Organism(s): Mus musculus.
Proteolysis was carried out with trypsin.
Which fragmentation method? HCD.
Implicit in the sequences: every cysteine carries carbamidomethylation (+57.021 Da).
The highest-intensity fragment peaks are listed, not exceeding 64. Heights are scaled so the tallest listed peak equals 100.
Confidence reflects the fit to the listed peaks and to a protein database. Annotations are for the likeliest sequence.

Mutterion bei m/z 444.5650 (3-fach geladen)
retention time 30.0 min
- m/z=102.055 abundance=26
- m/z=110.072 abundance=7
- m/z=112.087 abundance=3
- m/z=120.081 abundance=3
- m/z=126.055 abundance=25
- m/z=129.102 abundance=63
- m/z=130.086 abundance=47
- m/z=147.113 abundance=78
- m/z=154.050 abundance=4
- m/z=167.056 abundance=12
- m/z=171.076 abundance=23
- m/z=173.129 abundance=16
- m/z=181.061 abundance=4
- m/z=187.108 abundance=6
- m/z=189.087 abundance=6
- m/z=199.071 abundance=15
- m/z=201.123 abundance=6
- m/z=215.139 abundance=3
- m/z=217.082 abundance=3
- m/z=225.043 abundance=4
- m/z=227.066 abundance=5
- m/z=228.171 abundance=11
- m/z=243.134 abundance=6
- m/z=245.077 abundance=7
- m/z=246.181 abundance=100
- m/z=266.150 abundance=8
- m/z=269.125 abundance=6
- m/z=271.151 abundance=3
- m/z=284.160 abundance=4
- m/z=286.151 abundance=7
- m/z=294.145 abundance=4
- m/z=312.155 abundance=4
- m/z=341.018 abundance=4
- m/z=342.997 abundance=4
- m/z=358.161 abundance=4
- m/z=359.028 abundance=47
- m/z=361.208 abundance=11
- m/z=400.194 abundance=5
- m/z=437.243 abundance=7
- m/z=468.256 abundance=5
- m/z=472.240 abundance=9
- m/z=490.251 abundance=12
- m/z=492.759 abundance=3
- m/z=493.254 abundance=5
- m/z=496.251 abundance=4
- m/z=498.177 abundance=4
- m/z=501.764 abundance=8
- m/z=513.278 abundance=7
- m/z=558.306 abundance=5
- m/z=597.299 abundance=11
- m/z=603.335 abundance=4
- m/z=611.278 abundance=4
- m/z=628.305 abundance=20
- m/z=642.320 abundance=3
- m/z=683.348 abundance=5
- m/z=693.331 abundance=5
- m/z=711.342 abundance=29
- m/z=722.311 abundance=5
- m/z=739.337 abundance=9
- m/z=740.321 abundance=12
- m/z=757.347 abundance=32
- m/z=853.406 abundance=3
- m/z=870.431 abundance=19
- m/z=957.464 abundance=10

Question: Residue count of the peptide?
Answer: Residues: 11.

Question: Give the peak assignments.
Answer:
- 147.113: y1 +K
- 246.181: y2 +V
- 361.208: y3 +D
- 490.251: y4 +E
- 603.335: y5 +L
- 437.243: y7^2 +RN
- 501.764: y8^2 +E
- 558.306: y9^2 +L
- 217.082: b2 +ES
- 129.102: y1-18
- 130.086: y1-17
- 228.171: y2-18
- 472.240: y4-18
- 492.759: y8-18^2
- 493.254: y8-17^2
- 199.071: b2-18
- 312.155: b3-18
- 597.299: b5-18
- 711.342: b6-18
- 102.055: a1
- 189.087: a2
- 173.129: int SL-28
- 201.123: int SL
- 215.139: int LE-28
- 227.066: int ED-18
- 243.134: int LE
- 245.077: int ED
- 271.151: int RN
- 286.151: int ER
- 358.161: int LED
- 400.194: int ERN
- 513.278: int LERN
- 112.087: imm(R-17)

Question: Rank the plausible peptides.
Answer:
  ESLERNLEDVK | 0.99

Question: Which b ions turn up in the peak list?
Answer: b2.

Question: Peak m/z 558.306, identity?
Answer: m/z 558.306 is due to y9^2, that is, the last 9 residues (LERNLEDVK), charge 2+.

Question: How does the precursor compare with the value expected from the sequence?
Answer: With a calculated m/z of 444.5649, the error comes to +0.2 ppm.

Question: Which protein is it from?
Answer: Keratin, type I cytoskeletal 20 (Krt20, Q9D312), residues 315 to 325.